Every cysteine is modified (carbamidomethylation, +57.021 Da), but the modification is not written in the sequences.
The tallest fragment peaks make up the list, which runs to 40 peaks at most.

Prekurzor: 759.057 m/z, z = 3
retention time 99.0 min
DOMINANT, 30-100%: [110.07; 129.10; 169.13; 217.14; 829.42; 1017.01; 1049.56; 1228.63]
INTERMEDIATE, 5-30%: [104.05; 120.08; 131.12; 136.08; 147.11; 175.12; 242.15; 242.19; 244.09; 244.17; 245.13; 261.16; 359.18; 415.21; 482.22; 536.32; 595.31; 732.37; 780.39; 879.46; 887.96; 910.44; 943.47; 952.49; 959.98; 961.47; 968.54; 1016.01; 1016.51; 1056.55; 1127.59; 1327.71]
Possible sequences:
* LMNESLM(ox)LVTALNPHIGYDK [firm, 99%]
Monoisotopic mass: 2274.1388 Da | Matched intensity: 59% | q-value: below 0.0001 | Measured neutral mass: 2274.149 Da | Residues the ladder does not order: L1-M2, E4-L8, G17-D19
Labelled peaks: y1-H2O 129.10 | a2 217.14 | y7 829.42 | y11 1228.63 | Imm-H 110.07 | b2 245.13 | y8 943.47 | y4 482.22 | internal NE 244.09 | Imm-M 104.05 | y18++ isotope 1016.51 | y10 1127.59 | y9 1056.55 | y12 1327.71 | y18++ 1016.01 | y1 147.11 | y6 732.37 | y7++ 415.21 | y5 595.31 | b3 359.18 | Imm-Y 136.08

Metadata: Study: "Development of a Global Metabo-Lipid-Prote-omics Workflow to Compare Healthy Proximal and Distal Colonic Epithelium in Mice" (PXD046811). The specimen is from Mus musculus. The protease here was trypsin. The mass spectrometer used was Q Exactive HF-X, with HCD as the fragmentation method.